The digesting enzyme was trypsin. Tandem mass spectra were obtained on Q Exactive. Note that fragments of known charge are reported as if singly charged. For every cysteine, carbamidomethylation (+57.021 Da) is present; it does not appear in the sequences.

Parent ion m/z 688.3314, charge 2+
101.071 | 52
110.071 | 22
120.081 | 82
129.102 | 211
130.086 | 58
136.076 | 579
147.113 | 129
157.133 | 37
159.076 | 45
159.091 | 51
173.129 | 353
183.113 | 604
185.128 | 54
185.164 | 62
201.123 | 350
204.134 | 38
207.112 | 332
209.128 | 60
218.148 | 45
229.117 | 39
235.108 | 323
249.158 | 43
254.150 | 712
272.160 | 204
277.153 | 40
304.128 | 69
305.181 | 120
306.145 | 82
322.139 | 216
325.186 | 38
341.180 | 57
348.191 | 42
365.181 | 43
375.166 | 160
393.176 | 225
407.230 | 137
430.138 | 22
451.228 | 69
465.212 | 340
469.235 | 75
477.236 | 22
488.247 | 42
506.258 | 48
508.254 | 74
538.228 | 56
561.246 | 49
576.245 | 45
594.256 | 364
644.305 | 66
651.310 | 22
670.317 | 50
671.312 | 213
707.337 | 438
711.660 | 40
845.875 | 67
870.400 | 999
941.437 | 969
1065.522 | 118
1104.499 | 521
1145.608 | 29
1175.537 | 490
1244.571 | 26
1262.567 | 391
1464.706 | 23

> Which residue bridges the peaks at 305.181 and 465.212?
That is a gap of 160.031, so it matches cysteine (C) with carbamidomethylation (residue mass 160.031).

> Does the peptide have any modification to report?
No, there is none to report.

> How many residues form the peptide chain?
Residues: 12.

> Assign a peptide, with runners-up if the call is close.
ISAYAYLECSAK
How sure: very strong, 99%
Other candidates: nothing close

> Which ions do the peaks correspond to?
y7 at 870.400, y8 at 941.437, b3-H2O at 254.150, b2-H2O at 183.113, imm Y at 136.076, y9 at 1104.499, y10 at 1175.537, y6 at 707.337, y11 at 1262.567, y5 at 594.256, a2 at 173.129, b2 at 201.123, y4 at 465.212, int. AY-CO at 207.112, int. AY at 235.108, int. SAYA at 393.176, int. SAY at 322.139, y1-H2O at 129.102, b3 at 272.160, y1 at 147.113, y3 at 305.181, int. AYA at 306.145, int. SAY-H2O at 304.128, y1-NH3 at 130.086, b5 at 506.258, y5-H2O at 576.245, y2 at 218.148, int. SA at 159.076, int. YL-CO at 249.158, b5-H2O at 488.247, int. AYL at 348.191, int. YL at 277.153, y11-H2O at 1244.571, b6-H2O at 651.310, int. AYLE at 477.236

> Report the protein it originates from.
Uncharacterized protein (NEMVEDRAFT_v1g243859, A7S9Y5), residues 151 to 162.

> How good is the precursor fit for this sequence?
The computed m/z is 688.3318; the error is therefore -0.5 ppm.

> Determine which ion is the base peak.
m/z 870.400 is assigned as y7, that is, the last 7 residues (YLECSAK), charge 1+.

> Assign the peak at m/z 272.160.
m/z 272.160 is b3: the first 3 residues (ISA), charge 1+.